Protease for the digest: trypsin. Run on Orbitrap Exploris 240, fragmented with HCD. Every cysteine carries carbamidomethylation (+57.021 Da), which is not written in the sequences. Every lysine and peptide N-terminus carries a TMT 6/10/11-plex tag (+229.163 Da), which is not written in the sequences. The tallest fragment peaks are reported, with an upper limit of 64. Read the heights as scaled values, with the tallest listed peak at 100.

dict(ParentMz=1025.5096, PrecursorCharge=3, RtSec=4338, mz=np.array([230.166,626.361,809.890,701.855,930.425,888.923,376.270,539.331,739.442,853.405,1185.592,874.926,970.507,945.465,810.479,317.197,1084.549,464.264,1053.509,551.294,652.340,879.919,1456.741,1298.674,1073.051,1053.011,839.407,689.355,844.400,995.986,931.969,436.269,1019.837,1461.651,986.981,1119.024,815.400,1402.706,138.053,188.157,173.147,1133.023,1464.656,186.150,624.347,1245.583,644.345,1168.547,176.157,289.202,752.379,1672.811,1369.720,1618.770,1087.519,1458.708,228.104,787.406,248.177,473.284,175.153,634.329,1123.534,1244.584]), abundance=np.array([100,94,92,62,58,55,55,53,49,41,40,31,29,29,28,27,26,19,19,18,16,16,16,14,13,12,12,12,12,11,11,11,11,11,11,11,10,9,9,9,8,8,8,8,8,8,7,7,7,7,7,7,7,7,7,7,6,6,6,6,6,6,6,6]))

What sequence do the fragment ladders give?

The precursor's neutral mass is 3073.507 Da, given m/z 1025.5096 and charge 3+.

y ladder, read from the C-terminal end, beginning with water plus a proton (19.018):
y1 376.270: +357.252 = K(+229.16)
y2 539.331: +163.061 = Y
y3 626.361: +87.030 = S
y4 739.442: +113.081 = L/I
y5 810.479: +71.037 = A
y6 970.507: +160.028 = C(+57.02)
y7 1084.549: +114.042 = N
y8 1185.592: +101.043 = T
y9 1298.674: +113.082 = L/I
y10 1369.720: +71.046 = A
y11 1456.741: +87.021 = S
y13 1672.811: +216.070 = perhaps D + T, or E + S (order unknown)
The gap from the last y ion to the whole peptide (MH+) is 1401.70, which corresponds to a gap that this step does not resolve

Beginning at a proton (1.007), read the b ions from the N-terminus:
b1 317.197: +316.190 = S with the terminal +229.16
b2 464.264: +147.067 = F
b3 551.294: +87.030 = S
b4 652.340: +101.046 = T
b5 815.400: +163.060 = Y
b6 930.425: +115.025 = D
b8 1402.706: +472.281 = perhaps D + K(+229.16) (order unknown)
b10 1618.770: +216.064 = perhaps D + T, or E + S (order unknown)

Result: SFSTYD[472.281][216.064]SALTNCALSYK, incomplete where a mass is shown. L stands for leucine or isoleucine, which have the same mass.

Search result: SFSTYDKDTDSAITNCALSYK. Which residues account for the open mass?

Gap 472.281 -> K[TMT6plex]D (472.285)
Gap 216.064 -> TD (216.075)
The whole peptide comes to 3073.552 Da, against 3073.507 measured.

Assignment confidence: 0.99
Annotation: 230.166 [cleaved tag] | 626.361 [y3] | 809.890 [b10 2+] | 701.855 [b8 2+] | 930.425 [b6] | 888.923 [b12 2+] | 376.270 [y1] | 539.331 [y2] | 739.442 [y4] | 853.405 [b11 2+] | 1185.592 [y8] | 970.507 [y6] | 945.465 [b13 2+] | 810.479 [y5] | 317.197 [b1] | 1084.549 [y7] | 464.264 [b2] | 1053.509 [b15 2+ M+1] | 551.294 [b3] | 652.340 [b4] | 879.919 [b12-H2O 2+] | 1456.741 [y11] | 1298.674 [y9] | 1073.051 [y15 2+] | 1053.011 [b15 2+] | 689.355 [DKDT internal] | 844.400 [b11-H2O 2+] | 995.986 [b14 2+] | 436.269 [a2] | 1019.837 [p-NH3 3+] | 986.981 [b14-H2O 2+] | 815.400 [b5] | 1402.706 [b8] | 1133.023 [b16 2+] | 624.347 [a4] | 644.345 [b7 2+] | 1168.547 [b17 2+] | 289.202 [a1] | 752.379 [b9 2+] | 1672.811 [y13] | 1369.720 [y10] | 1618.770 [b10] | 787.406 [a5] | 473.284 [DK internal] | 634.329 [b4-H2O]